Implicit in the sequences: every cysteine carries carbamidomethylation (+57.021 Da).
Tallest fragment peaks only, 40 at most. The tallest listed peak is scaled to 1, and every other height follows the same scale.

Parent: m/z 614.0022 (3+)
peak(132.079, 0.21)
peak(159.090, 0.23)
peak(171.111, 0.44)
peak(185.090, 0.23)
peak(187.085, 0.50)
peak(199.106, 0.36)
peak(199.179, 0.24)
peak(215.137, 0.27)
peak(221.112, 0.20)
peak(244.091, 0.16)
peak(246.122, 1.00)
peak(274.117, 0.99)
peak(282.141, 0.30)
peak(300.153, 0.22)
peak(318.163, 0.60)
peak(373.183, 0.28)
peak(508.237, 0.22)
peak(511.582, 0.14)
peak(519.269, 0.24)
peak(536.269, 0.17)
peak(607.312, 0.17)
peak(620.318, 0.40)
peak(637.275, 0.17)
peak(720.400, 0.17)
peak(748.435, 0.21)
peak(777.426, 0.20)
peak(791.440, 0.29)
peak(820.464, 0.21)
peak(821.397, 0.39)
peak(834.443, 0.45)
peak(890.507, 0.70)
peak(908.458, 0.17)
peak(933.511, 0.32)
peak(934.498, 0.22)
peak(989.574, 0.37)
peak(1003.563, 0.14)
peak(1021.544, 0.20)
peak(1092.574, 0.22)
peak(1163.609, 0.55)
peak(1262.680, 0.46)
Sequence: SWVLAVDHLAAVLFPTT [99%]
Molecular formula: C88H134N20O23
Cleavages seen: 9 of 16
Protein match: Protein LEG1 homolog (LEG1, Q6P5S2)
Position in protein: 239-255
Precursor neutral mass: 1838.985 Da
Termini: one end was not made by the enzyme
Residues the ladder does not order: S1-W2, L4-H8, L13-F14
Marked peaks:
* 246.12 = a2
* 274.12 = b2
* 318.16 = y3
* 1163.61 = b11
* 1262.68 = b12
* 171.11 = int(AV)
* 199.11 = int(PT)
* 373.18 = b3
* 159.09 = Imm-W
* 1092.57 = b10
* 300.15 = y3-H2O
* 221.11 = y2
* 1021.54 = b9
* 908.46 = b8

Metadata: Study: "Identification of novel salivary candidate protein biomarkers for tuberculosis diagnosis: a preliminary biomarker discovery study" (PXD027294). Sample: Homo sapiens. Saliva from people presenting with symptoms suggestive of tuberculosis was profiled by label-free shotgun proteomics to find candidate diagnostic protein biomarkers. Eleven confirmed TB cases were age-matched with eleven patients with other respiratory diseases, and pooled TB and non-TB samples were also run. The sample: material: saliva. Proteolysis was carried out with trypsin. Note that the data were acquired on Q Exactive with HCD fragmentation.